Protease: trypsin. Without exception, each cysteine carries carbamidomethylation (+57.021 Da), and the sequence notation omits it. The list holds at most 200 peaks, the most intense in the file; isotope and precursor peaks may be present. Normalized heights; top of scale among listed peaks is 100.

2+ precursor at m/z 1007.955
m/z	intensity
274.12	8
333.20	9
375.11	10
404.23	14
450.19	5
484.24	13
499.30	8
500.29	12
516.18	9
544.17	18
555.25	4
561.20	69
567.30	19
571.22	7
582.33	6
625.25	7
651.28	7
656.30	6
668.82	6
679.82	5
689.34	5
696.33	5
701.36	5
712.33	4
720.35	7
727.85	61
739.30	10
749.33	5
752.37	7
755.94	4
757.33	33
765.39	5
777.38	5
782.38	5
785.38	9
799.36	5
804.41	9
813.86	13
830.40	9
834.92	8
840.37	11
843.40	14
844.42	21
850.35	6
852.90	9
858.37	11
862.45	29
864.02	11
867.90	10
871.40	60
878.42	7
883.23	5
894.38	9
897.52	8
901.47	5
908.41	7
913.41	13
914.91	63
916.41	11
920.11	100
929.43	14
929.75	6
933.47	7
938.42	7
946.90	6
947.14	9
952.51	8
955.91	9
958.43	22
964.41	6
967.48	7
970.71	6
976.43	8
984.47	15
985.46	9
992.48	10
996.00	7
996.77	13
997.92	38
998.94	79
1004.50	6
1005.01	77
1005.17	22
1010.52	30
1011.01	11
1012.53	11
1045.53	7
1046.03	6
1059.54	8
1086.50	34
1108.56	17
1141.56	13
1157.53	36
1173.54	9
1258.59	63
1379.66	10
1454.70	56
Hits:
1. WSNGDPVTAQDFEYAWK via the M+1 peak: 90%
Elemental formula: C93H124N22O29 | Theoretical neutral mass: 2012.8905 Da | Explained intensity: 30% | Bond coverage: 13 of 16 | Precursor neutral mass: 2013.895 Da (M+1 peak) | Stretches of unproven order: W1-S2, P6-V7, W16-K17
Fragment annotation: 333.20: y2, 404.23: y3, 567.30: y4, 696.33: y5, 843.40: y6, 958.43: y7, 1086.50: y8, 1157.53: y9, 1258.59: y10, 1454.70: y12, 727.85: y12^2, 785.38: y13^2, 813.86: y14^2, 274.12: b2, 739.30: b7-17, 840.37: b8-17, 998.94: prec-17^2